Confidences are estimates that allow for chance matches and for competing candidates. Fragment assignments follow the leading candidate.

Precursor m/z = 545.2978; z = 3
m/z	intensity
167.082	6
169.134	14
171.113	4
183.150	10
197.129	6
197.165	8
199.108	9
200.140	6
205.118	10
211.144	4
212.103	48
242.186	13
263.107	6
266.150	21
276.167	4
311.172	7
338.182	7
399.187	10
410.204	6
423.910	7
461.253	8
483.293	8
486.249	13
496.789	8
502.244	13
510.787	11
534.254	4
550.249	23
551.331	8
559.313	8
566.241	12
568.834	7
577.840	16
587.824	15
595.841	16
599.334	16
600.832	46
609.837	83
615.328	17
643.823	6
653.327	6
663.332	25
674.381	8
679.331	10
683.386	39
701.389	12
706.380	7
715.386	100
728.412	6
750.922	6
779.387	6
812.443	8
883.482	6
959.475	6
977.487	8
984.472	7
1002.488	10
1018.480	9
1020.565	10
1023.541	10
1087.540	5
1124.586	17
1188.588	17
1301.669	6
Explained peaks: 205.118 y2 | 242.186 b2 | 461.253 b8(2+) | 1020.565 b9 | 510.787 b9(2+) | 559.313 b10(2+) | 609.837 b11(2+) | 715.386 b13(2+) | 399.187 y4-NH3 | 483.293 b5-CH4SO | 600.832 b11-H2O(2+) | 706.380 b13-H2O(2+) | 311.172 PNV internal | 410.204 PTPN internal
Leading candidate: KLTGM(ox)AFRVPTPNVS (prob. 90%)
PTMs: oxidation on M5
Chemical formula: C72H120N20O21S
Calculated monoisotopic mass: 1632.8658 Da
Mass error: +3.6 ppm
Share of listed intensity explained: 37%
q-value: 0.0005
Neutral mass: 1632.872 Da

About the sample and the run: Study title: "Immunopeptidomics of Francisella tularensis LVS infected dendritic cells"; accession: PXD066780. No digest: the peptides were measured without adding a protease. Data acquired on Q Exactive.